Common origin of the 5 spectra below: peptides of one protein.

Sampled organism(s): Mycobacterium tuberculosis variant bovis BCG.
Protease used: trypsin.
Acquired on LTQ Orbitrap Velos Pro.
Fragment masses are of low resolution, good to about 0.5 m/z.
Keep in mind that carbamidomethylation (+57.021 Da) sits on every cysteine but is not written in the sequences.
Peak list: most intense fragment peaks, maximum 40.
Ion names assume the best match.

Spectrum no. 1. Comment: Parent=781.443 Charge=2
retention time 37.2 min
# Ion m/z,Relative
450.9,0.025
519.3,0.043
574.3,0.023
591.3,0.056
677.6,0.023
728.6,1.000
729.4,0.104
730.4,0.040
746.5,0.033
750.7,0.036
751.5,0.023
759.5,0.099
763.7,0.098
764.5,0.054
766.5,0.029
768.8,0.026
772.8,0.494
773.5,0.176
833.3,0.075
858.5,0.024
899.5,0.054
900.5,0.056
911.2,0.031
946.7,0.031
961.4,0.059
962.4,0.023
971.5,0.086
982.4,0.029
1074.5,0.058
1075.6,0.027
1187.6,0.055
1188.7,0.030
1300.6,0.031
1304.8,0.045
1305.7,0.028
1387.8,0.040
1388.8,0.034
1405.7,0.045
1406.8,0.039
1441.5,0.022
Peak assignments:
* 729.4 = y6
* 858.5 = y7 +E
* 971.5 = y8 +L
* 1304.8 = y11 +FGE
* 1405.7 = y12 +T
* 591.3 = b5
* 833.3 = b7 +LE
* 961.4 = b8 +Q
* 1074.5 = b9 +L
* 1187.6 = b10 +L
* 1300.6 = b11 +L
* 574.3 = b5-NH3
* 772.8 = p-H2O(2+)
* 730.4 = y6 iso1
* 962.4 = b8 iso1
* 1075.6 = b9 iso1
* 1188.7 = b10 iso1
* 1305.7 = y11 iso1
* 1406.8 = y12 iso1
Candidate sequences:
1. RTFGELEQLLLSR, very strong, 99%

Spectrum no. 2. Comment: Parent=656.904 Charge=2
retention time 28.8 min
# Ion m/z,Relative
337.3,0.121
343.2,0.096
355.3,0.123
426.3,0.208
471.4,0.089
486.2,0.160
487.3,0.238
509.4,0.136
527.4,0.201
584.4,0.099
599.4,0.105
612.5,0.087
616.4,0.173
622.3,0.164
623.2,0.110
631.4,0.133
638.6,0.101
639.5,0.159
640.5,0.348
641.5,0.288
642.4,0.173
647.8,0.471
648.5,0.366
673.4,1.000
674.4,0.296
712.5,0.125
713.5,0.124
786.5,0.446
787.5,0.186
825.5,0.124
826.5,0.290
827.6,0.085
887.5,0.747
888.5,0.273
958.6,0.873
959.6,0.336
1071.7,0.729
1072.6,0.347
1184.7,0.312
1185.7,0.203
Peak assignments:
* 487.3 = y4
* 616.4 = y5 +E
* 673.4 = y6 +G
* 786.5 = y7 +I
* 887.5 = y8 +T
* 958.6 = y9 +A
* 1071.7 = y10 +I
* 1184.7 = y11 +L
* 355.3 = b3 +KLI
* 426.3 = b4 +A
* 527.4 = b5 +T
* 640.5 = b6 +I
* 826.5 = b8 +GE
* 599.4 = y5-NH3
* 337.3 = b3-H2O
* 509.4 = b5-H2O
* 612.5 = a6
* 647.8 = p-H2O(2+)
* 674.4 = y6 iso1
* 787.5 = y7 iso1
* 827.6 = b8 iso1
* 888.5 = y8 iso1
* 959.6 = y9 iso1
* 1072.6 = y10 iso1
* 1185.7 = y11 iso1
Candidate sequences:
1. KLIATIGEQLAR, very strong, 99%

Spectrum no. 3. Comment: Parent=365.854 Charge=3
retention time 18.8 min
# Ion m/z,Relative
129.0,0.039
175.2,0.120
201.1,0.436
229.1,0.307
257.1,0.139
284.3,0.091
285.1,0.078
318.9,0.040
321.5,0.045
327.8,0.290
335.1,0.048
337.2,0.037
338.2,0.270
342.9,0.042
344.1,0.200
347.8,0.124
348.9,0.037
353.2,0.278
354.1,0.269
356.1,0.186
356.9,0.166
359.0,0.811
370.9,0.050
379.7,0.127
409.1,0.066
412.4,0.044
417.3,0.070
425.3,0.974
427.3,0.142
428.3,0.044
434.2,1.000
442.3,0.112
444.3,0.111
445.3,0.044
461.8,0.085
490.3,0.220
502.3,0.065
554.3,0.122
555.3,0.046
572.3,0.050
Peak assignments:
* 175.2 = y1 +R
* 338.2 = y2 +Y
* 409.1 = y3 +A
* 434.2 = y7(2+)
* 327.8 = y8(3+) +I
* 229.1 = b2 +DI
* 379.7 = b7(2+)
* 425.3 = y7-H2O(2+)
* 201.1 = a2
* 344.1 = b3 or b6(2+)
Candidate sequences:
1. DIDKNTAYR, very strong, 99%

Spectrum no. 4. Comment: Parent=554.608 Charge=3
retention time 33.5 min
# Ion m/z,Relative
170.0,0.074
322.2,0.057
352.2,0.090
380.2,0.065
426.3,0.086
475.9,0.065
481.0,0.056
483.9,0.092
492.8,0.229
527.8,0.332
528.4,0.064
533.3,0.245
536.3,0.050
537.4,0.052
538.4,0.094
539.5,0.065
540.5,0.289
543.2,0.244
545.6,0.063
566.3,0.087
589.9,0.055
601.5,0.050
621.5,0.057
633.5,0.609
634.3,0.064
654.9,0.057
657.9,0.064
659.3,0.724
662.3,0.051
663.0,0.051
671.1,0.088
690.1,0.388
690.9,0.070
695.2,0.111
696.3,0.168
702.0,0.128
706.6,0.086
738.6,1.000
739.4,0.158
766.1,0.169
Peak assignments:
* 322.2 = y2 +M(ox)R
* 695.2 = y5 +PFE
* 426.3 = y6(2+) +R
* 483.9 = y7(2+) +D
* 540.5 = y8(2+) +I
* 633.5 = y10(2+) +GE
* 690.1 = y11(2+) +L
* 738.6 = y12(2+) +P
* 492.8 = y12(3+)
* 696.3 = b6
* 671.1 = b11(2+)
Candidate sequences:
1. WPLGEIDRPFEM(ox)R, very strong, 99%

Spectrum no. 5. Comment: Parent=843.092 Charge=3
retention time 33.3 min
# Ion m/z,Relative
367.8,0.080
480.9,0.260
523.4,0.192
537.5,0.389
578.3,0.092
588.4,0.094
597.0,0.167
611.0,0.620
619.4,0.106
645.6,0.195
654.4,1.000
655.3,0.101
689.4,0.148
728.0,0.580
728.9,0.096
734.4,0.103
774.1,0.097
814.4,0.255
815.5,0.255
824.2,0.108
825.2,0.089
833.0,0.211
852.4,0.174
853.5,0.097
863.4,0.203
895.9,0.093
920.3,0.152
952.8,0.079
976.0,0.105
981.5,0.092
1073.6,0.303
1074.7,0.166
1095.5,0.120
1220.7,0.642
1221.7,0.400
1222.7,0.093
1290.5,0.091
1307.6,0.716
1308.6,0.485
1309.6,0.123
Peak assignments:
* 588.4 = y5
* 689.4 = y6 +T
* 852.4 = y7 +Y
* 981.5 = y8 +E
* 1095.5 = y9 +N
* 1307.6 = y11 +PD
* 654.4 = y11(2+)
* 728.0 = y12(2+) +F
* 833.0 = y14(2+) +PL
* 619.4 = b5
* 734.4 = b6 +D
* 367.8 = b6(2+)
* 863.4 = b7 +E
* 480.9 = b8(2+) +P
* 1073.6 = b9 +L
* 537.5 = b9(2+)
* 1220.7 = b10 +F
* 611.0 = b10(2+)
* 774.1 = b13(2+) +PDN
* 920.3 = b15(2+) +EY
* 597.0 = y10-H2O(2+)
* 853.5 = y7 iso1
* 1074.7 = b9 iso1
* 1221.7 = b10 iso1
* 1308.6 = y11 iso1
Candidate sequences:
1. RLHLVDEPLFPDNEYTANIDR, very strong, 99%

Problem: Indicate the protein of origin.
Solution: ESX-3 secretion system protein EccC3 (eccC3, P9WNA9).

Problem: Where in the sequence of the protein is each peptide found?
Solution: DIDKNTAYR (642-650), KLIATIGEQLAR (752-763), WPLGEIDRPFEMR (798-810), RTFGELEQLLLSR (890-902), RLHLVDEPLFPDNEYTANIDR (1141-1161).

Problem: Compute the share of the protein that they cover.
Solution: The sequence coverage is 68 of 1330 residues, equal to 5%.